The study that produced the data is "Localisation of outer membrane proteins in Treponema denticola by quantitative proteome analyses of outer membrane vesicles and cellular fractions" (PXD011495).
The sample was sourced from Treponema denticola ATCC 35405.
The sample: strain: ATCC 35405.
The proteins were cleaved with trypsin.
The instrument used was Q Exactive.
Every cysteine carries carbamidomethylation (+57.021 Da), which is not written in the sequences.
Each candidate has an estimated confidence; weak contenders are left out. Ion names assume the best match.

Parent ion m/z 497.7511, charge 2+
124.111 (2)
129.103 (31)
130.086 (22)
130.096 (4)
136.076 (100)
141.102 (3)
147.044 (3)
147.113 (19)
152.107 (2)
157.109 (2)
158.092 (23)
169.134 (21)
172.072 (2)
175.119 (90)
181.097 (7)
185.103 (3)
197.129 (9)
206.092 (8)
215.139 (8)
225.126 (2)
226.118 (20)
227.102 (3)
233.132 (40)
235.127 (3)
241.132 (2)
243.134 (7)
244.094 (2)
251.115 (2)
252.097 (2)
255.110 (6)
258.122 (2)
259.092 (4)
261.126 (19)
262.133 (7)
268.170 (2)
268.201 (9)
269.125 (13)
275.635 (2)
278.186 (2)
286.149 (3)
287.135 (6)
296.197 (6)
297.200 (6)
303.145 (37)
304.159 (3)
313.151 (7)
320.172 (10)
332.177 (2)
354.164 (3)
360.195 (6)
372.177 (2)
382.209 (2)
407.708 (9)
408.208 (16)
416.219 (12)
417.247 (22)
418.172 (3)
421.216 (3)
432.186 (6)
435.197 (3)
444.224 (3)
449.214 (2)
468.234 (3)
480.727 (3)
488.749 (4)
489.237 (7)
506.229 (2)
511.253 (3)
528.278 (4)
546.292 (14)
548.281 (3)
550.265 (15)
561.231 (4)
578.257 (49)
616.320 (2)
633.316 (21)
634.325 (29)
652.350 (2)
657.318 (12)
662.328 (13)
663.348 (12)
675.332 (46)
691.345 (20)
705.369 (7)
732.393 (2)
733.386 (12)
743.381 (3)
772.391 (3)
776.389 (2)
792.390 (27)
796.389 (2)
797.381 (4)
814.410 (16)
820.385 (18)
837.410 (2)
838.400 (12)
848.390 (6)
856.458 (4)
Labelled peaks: 175.119 y1, 304.159 y2, 417.247 y3, 546.292 y4, 675.332 y5, 416.219 y6++, 320.172 b2, 449.214 b3, 578.257 b4, 691.345 b5, 820.385 b6, 157.109 y1-H2O, 158.092 y1-NH3, 286.149 y2-H2O, 287.135 y2-NH3, 528.278 y4-H2O, 657.318 y5-H2O, 814.410 y6-NH3, 407.708 y6-NH3++, 303.145 b2-NH3, 432.186 b3-NH3, 561.231 b4-NH3, 421.216 a3, 550.265 a4, 663.348 a5, 792.390 a6, 488.749 precursor-H2O++, 489.237 precursor-NH3++, 215.139 internal EL-CO, 225.126 internal EL-H2O, 243.134 internal EL, 259.092 internal EE, 354.164 internal EEL-H2O, 372.177 internal EEL, 136.076 immonium Y
Top hit: YREELER (99%)
Modified residues: none; Elemental formula: C42H67N13O15; Monoisotopic mass: 993.4880 Da; Mass error: -0.3 ppm; Explained intensity: 56%; Bonds covered: 6 of 6; Species: Treponema denticola; Neutral mass: 993.488 Da; Order taken from the database: none